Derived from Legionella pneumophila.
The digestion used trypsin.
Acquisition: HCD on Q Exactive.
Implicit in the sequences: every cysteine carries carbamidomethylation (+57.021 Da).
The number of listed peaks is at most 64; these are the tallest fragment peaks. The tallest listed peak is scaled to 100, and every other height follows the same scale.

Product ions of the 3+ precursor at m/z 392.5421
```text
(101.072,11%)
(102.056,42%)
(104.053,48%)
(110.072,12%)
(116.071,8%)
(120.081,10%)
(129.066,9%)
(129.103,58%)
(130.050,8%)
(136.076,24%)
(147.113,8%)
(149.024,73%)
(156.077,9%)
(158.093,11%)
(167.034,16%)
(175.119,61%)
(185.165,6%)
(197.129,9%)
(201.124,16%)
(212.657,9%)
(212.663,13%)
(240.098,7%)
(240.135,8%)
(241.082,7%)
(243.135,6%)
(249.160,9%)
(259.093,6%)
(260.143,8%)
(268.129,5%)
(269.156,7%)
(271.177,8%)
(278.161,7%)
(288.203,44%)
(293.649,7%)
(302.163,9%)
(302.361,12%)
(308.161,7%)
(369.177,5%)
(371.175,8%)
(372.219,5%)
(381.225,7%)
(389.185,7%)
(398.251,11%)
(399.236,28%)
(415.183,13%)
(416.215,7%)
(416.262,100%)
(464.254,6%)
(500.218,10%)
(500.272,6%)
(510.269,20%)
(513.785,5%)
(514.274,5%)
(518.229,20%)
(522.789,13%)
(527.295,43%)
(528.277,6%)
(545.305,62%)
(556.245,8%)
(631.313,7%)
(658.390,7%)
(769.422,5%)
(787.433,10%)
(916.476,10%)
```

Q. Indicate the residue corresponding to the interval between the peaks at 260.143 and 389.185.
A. The residue matching the gap of 129.042 is glutamate (E), residue mass 129.043.

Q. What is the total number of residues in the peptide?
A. Residue count: 9.

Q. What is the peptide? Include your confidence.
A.
1. MKEELEQIR (99%)

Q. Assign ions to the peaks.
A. Imm-Q at 101.072; Imm-E at 102.056; Imm-M at 104.053; y1-NH3 at 158.093; y1 at 175.119; int EE-H2O at 241.082; int EL at 243.135; int EE at 259.093; b2 at 260.143; y2-NH3 at 271.177; y2 at 288.203; b3-H2O at 371.175; b3 at 389.185; y3-H2O at 398.251; y3-NH3 at 399.236; y3 at 416.262; b4-H2O at 500.218; int KEEL at 500.272; y8-H2O^2 at 513.785; y8-NH3^2 at 514.274; b4 at 518.229; y8^2 at 522.789; y4-H2O at 527.295; y4-NH3 at 528.277; y4 at 545.305; b5 at 631.313; y5 at 658.390; y6-H2O at 769.422; y6 at 787.433; y7 at 916.476

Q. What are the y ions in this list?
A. y1, y2, y3, y4, y5, y6, y7 and y8.

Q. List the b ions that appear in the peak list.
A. b2, b3, b4 and b5.

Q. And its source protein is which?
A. Hydrolase (C3928_07815, A0A2S6EZR4), residues 13 to 21; number of other genes with the same peptide: 3.